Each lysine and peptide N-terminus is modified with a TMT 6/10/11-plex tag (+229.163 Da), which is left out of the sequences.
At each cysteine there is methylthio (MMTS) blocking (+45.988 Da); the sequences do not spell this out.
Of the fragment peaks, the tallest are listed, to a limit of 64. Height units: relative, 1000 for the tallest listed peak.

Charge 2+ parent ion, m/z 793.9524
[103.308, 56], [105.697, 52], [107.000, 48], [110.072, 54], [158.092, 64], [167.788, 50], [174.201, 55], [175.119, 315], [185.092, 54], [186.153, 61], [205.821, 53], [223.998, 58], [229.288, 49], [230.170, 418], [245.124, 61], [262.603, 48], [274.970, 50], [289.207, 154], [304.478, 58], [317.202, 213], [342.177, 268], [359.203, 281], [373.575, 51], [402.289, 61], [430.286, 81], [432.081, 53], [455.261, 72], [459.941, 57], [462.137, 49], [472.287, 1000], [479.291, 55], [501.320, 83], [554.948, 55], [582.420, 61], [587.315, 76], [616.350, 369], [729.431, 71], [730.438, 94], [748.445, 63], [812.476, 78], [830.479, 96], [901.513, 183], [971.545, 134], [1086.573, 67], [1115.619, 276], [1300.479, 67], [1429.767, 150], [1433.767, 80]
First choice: SLADLTAVDIPSR (prob. 0.99)
Modifications: only the fixed ones
Molecular formula: C66[13C]4H120N17[15N]O23
Theoretical neutral mass: 1585.8878 Da
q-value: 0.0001
From protein: NADH dehydrogenase [ubiquinone] iron-sulfur protein 3, mitochondrial (NDUFS3, G1SQU6)
Organism: Oryctolagus cuniculus
Order not fixed by the main ion series: P11-S12
Identified fragments:
y1	175.119
y3	359.203
y4	472.287
y5	587.315
y9	971.545
y10	1086.573
b1	317.202
b2	430.286
b3	501.320
b4	616.350
b5	729.431
b6	830.479
b7	901.513
b9	1115.619
y1-NH3	158.092
y2-NH3	245.124
y3-NH3	342.177
y4-NH3	455.261
b6-H2O	812.476
a1	289.207
a2	402.289
int PS	185.092
intact tag	230.170

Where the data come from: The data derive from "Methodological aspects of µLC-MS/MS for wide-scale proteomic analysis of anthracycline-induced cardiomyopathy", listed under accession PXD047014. Organism: Oryctolagus cuniculus. LV myocardium lysed in SDC/urea, TCEP/MMTS, acetone precipitation, Lys-C/trypsin digestion, TMT 10-plex labelling and pooling, high-pH reversed-phase fractionation, microflow (HALO C18, 1 mm) or nanoflow LC on Q Exactive Plus, positive mode MS2. Sample conditions: strain: New Zealand White; material: left ventricular myocardium; tmt channels: daunorubicin-treated and saline control, 3 animals each. For digestion, trypsin was used. Fragmentation by HCD.